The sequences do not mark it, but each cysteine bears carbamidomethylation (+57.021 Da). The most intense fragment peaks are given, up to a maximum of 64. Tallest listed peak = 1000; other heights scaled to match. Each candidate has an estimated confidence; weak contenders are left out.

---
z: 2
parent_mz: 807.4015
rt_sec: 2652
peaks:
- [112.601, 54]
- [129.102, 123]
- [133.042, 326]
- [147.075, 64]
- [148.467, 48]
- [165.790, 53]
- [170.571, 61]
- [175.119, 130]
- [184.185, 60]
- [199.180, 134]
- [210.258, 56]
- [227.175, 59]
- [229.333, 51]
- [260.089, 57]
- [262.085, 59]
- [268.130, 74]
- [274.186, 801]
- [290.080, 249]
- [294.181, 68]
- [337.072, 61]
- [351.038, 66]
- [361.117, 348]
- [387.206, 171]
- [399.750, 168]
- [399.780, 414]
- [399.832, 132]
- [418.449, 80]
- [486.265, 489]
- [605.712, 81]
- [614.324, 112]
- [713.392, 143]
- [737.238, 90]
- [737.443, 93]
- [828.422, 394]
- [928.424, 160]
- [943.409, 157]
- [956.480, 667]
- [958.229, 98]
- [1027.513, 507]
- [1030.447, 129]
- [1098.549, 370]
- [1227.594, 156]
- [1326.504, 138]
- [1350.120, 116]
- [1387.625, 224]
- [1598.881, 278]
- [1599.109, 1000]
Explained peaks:
y1	175.119
y2	274.186
y4	486.265
y5	614.324
y6	713.392
y7	828.422
y8	956.480
y9	1027.513
y10	1098.549
y11	1227.594
y12	1387.625
b2	227.175
b3	387.206
a2	199.180
int(CE-CO)	262.085
int(CE)	290.080
int(CEA)	361.117
immonium C(cam)	133.042
Putative peptide: LLCEAAQDVQPDVR [99%]
Mods: only the fixed ones; Explained intensity: 57%; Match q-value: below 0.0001; Protein match: Transportin-1 (A0A3Q0KNN3); Location: 660-673; Organism: Schistosoma mansoni; Measured neutral mass: 1612.788 Da; Stretches of unproven order: P11-D12

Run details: Material from Schistosoma mansoni was analysed. Enzymatic digestion was performed using trypsin. Analysis was carried out on Q Exactive HF.